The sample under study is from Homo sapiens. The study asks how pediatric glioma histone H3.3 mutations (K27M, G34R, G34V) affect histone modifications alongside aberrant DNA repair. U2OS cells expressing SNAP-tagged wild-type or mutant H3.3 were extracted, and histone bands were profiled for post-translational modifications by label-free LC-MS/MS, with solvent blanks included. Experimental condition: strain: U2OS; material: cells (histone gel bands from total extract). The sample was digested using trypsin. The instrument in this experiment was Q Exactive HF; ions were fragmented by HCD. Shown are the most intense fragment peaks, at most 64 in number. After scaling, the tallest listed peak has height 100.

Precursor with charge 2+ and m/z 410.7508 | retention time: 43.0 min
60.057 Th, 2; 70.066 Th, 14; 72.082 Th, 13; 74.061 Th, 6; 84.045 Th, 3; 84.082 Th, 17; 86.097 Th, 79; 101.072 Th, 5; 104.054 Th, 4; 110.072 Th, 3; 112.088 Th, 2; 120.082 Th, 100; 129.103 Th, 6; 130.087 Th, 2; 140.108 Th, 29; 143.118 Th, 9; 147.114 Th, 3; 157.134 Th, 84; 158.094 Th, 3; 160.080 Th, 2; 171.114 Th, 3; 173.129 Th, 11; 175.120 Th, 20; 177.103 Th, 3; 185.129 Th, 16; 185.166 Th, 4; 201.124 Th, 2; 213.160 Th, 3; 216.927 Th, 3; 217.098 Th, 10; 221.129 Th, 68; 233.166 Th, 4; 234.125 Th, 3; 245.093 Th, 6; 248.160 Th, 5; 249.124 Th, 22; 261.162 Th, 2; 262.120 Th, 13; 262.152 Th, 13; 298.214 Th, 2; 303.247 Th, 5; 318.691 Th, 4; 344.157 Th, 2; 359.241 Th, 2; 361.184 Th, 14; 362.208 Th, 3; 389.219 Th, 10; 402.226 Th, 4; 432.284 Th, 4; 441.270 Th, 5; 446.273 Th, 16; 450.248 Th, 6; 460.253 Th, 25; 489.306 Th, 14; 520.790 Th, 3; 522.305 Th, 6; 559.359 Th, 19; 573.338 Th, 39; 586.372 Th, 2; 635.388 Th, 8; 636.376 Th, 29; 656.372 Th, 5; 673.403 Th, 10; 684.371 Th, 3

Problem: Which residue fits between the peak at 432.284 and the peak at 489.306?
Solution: The spacing of 57.022 matches glycine (G), whose residue mass is 57.021.

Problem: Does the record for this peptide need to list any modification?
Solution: Yes. Present: propionylation on K5.

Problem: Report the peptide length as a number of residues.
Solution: Length: 7 residues.

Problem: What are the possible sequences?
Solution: AIFGK(prop)TK - 0.90

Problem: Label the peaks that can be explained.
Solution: 147.11 y1 +K; 248.16 y2 +T; 432.28 y3 +K(prop); 489.31 y4 +G; 636.38 y5 +F; 318.69 y5^2+; 185.13 b2 +AI; 389.22 b4 +FG; 573.34 b5 +K(prop); 129.10 y1-H2O; 130.09 y1-NH3; 656.37 b6-H2O; 157.13 a2; 233.17 int IF-CO; 261.16 int IF; 74.06 imm. T; 84.08 imm. K-NH3; 86.10 imm. L/I; 120.08 imm. F

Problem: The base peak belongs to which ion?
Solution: The peak at m/z 120.082 is the ion imm. F, which here means the immonium ion of phenylalanine.

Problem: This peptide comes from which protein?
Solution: Nucleoside diphosphate kinase homolog 7 (NME7, Q9Y5B8), residues 343 to 349.